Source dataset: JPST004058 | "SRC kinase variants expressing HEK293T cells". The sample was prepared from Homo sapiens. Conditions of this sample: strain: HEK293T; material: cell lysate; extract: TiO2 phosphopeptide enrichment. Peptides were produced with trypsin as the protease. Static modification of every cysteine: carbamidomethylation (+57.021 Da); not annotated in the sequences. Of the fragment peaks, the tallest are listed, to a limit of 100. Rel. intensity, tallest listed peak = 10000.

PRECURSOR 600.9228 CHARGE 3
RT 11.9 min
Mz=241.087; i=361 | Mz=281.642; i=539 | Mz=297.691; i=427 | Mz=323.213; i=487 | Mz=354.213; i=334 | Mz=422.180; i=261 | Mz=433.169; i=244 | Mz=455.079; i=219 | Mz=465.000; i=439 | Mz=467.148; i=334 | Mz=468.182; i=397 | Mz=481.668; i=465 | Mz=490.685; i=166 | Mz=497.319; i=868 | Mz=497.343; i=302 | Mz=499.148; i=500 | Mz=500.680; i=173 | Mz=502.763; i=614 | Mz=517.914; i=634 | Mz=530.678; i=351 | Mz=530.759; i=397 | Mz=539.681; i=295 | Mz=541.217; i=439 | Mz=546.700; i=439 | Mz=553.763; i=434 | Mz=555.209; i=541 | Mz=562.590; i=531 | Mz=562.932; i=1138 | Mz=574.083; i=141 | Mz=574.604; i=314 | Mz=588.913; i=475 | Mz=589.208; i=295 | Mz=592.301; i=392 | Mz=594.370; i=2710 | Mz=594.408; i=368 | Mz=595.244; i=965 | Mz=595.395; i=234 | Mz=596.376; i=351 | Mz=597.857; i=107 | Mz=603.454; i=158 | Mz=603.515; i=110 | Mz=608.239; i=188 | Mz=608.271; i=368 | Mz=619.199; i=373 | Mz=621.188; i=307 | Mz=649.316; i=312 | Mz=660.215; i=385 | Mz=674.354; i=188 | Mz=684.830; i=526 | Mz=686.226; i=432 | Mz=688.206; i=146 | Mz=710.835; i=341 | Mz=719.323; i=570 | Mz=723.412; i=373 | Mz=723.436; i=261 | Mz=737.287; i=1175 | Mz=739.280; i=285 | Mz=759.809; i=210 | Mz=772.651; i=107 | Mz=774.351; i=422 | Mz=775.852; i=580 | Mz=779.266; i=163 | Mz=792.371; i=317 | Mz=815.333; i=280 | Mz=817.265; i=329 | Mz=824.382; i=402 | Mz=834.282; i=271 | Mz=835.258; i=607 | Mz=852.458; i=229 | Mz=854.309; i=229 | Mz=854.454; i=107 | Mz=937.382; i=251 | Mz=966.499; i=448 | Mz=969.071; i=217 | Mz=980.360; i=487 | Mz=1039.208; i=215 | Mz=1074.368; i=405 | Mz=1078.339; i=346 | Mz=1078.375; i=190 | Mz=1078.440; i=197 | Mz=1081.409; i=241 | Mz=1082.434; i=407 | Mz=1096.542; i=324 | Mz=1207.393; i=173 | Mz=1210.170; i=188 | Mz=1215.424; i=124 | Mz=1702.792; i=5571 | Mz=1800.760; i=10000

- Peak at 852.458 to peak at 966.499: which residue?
  Difference 114.041, in line with asparagine (N) (residue mass 114.043).

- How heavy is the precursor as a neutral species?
  1799.747 Da = 3 × (m/z − 1.00728).

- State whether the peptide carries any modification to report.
  Yes, it carries phosphorylation on S4.

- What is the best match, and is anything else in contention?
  {"HQAS[Phospho]DSENEEPPKPR": "85%", "HQASDS[Phospho]ENEEPPKPR": "10%"}
The peaks do not settle the modification site.

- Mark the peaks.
  precursor (1800.760), y5 (594.370), b7-H3PO4 (737.287), precursor-NH3³⁺ (595.244), y4 (497.319), b7 (835.258), y13-H3PO4²⁺ (719.323), b10-H3PO4²⁺ (555.209), b9-H3PO4 (980.360), y8 (966.499), y5²⁺ (297.691), b5 (619.199), y6 (723.412), b9-H2O²⁺ (530.678), b9 (1078.339), b7-H2O (817.265), y11²⁺ (649.316), b9²⁺ (539.681), y7 (852.458), y13-NH3²⁺ (759.809), b6-H3PO4 (608.239), b10 (1207.393), b9-H3PO4²⁺ (490.685), b6-H2O (688.206)

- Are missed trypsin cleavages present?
  None.

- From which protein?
  Protein IWS1 homolog (IWS1, Q96ST2), residues 193 to 207.

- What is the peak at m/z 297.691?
  m/z 297.691, ion y5²⁺, the last 5 residues (PPKPR), charge 2+.